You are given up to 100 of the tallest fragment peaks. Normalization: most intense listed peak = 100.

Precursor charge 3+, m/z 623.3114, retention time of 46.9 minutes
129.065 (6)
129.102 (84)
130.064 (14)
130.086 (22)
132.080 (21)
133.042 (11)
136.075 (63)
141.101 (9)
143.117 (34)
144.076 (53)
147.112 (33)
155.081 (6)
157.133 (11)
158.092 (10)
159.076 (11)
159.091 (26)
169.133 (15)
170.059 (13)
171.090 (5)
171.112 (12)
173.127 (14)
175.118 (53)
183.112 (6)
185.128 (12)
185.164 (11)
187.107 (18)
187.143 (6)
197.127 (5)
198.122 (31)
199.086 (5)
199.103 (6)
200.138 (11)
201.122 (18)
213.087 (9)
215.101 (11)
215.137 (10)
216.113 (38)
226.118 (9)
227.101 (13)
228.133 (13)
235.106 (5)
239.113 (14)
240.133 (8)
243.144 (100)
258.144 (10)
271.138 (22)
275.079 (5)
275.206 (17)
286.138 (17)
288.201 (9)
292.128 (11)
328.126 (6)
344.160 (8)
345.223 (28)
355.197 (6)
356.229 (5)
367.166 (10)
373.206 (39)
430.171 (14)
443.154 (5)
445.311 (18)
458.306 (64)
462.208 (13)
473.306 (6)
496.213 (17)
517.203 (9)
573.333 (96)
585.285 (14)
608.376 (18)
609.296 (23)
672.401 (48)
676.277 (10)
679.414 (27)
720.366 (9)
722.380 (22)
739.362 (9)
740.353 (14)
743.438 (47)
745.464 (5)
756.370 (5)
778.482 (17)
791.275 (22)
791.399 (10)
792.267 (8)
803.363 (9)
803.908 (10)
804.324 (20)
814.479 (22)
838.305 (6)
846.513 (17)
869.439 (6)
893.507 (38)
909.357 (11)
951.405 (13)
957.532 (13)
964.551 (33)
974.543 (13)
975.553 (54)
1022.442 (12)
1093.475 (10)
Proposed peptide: THQELIFPVM[Oxidation]APDPEK (probable)
Molecular formula: C84H130N20O26S
Calculated monoisotopic mass: 1866.9186 Da
Share of listed intensity explained: 17%
Cleavages seen: 9 of 15
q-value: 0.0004
From protein: Cytochrome f (petA, A0T0C9)
Species: Phaeodactylum tricornutum
Neutral mass: 1866.912 Da
Fragment ions: 129.102 y1-H2O; 373.206 y3; 147.112 y1; 609.296 b5; 130.086 y1-NH3; 722.380 b6; 187.107 y3++; 496.213 b4; 585.285 y5; 239.113 b2; 367.166 b3; 258.144 y2-H2O; 803.363 y7; 739.362 b13-H2O++; 355.197 y3-H2O

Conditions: This one is from Phaeodactylum tricornutum. Sample conditions: material: cells. The digesting enzyme was trypsin. The mass spectrometer was Q Exactive Plus.